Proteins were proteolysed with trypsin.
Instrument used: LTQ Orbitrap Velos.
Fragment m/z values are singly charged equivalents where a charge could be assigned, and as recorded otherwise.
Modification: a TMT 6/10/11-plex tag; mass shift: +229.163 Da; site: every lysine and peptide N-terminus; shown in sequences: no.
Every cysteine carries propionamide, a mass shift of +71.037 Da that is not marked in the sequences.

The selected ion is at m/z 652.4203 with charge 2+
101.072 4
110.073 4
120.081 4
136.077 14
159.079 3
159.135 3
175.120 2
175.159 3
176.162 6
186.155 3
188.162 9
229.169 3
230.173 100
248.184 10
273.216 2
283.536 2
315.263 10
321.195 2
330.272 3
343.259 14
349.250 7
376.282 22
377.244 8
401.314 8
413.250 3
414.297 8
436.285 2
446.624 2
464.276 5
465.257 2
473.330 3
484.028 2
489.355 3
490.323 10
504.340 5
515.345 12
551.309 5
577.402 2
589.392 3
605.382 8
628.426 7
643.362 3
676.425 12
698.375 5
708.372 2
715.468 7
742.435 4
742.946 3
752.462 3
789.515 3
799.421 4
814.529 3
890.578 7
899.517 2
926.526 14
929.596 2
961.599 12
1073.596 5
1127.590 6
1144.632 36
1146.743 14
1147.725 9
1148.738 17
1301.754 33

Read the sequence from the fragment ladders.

The precursor's neutral mass is 1302.826 Da, given m/z 652.4203 and charge 2+.

y ions read from the C-terminal end; the starting point is water plus a proton (19.018):
y1 376.282: +357.264 = K(+229.16)
y2 490.323: +114.041 = N
y3 589.392: +99.069 = V
y4 676.425: +87.033 = S
y5 789.515: +113.090 = L/I
y6 890.578: +101.063 = T
y7 961.599: +71.021 = A
MH+ - last y ion: 342.23 = L/I with the terminal +229.16

b series from the N-terminal end, starting value H+ (1.007):
b1 343.259: +342.252 = L/I with the terminal +229.16
b2 414.297: +71.038 = A
b3 515.345: +101.048 = T
b4 628.426: +113.081 = L/I
b5 715.468: +87.042 = S
b6 814.529: +99.061 = V
Gap from the last b ion to MH+ - H2O: 471.29 = perhaps K(+229.16) + N (order unknown)

The assignment is LATISVNK, and calculation gives its mass as 1302.828 Da. Caveat: nothing in these steps tells L from I.

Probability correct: 99%
Peak labels:
y1	376.282
y2	490.323
y3	589.392
y4	676.425
y5	789.515
y6	890.578
y7	961.599
b1	343.259
b2	414.297
b3	515.345
b4	628.426
b5	715.468
b6	814.529
a1	315.263
intact tag	230.173